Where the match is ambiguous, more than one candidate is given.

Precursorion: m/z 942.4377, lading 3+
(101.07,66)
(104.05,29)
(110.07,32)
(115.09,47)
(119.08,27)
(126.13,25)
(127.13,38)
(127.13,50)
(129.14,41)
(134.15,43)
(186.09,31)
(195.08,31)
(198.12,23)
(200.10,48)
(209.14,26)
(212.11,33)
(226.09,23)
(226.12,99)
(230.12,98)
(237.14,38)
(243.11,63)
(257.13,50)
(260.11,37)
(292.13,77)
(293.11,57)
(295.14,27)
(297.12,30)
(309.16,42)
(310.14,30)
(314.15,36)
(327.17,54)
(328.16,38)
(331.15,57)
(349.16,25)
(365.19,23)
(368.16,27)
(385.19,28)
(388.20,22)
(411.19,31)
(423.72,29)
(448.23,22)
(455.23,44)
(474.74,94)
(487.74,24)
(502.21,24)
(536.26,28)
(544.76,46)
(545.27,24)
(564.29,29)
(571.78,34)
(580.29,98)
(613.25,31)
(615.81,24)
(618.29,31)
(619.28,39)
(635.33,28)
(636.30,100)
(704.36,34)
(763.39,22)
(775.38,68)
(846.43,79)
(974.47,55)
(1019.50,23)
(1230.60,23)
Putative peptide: NPHVQQAAQNAAMGAAQGAMNQPQTQY, 99%
Chemical formula: C116H181N39O40S2; Calculated monoisotopic mass: 2824.2769 Da; Precursor error: +5.1 ppm; Share of listed intensity explained: 75%; Backbone bonds with an ion: 13 of 26; From protein: Secretory carrier-associated membrane protein 5 (Scamp5, Q9JKD3); Protein positions: 197-223; Observed mass: 2824.291 Da; Residues whose order the peaks leave open: N1-P2, M13-Q22, P23-Q24, Q26-Y27
Fragment assignments:
| m/z | ion |
|---|---|
| 310.14 | y(2) |
| 411.19 | y(3) |
| 636.30 | y(5) |
| 212.11 | b(2) |
| 349.16 | b(3) |
| 448.23 | b(4) |
| 704.36 | b(6) |
| 775.38 | b(7) |
| 388.20 | b(7)(2+) |
| 846.43 | b(8) |
| 423.72 | b(8)(2+) |
| 974.47 | b(9) |
| 487.74 | b(9)(2+) |
| 544.76 | b(10)(2+) |
| 580.29 | b(11)(2+) |
| 1230.60 | b(12) |
| 615.81 | b(12)(2+) |
| 292.13 | y(2)-18 |
| 293.11 | y(2)-17 |
| 618.29 | y(5)-18 |
| 619.28 | y(5)-17 |
| 195.08 | b(2)-17 |
| 331.15 | b(3)-18 |
| 536.26 | b(10)-17(2+) |
| 571.78 | b(11)-17(2+) |
| 186.09 | internal NA |
| 198.12 | internal QP-28 |
| 200.10 | internal QA |
| 209.14 | internal HV-28 |
| 226.12 | internal QP |
| 230.12 | internal QT |
| 237.14 | internal HV |
| 243.11 | internal QN |
| 257.13 | internal QQ |
| 260.11 | internal AMG |
| 309.16 | internal PQT-18 |
| 314.15 | internal AQN |
| 327.17 | internal PQT |
| 328.16 | internal QQA |
| 365.19 | internal HVQ |
| 385.19 | internal AAQN |
| 455.23 | internal QPQT |
| 101.07 | Imm-Q |
| 104.05 | Imm-M |
| 110.07 | Imm-H |

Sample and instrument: The sample under study is from Mus musculus. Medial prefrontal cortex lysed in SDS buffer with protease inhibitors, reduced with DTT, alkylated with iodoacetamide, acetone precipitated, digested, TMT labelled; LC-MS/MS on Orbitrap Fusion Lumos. Recorded for this sample: material: medial prefrontal cortex. Digestion protease: trypsin. Mass spectrometer: Orbitrap Fusion Lumos.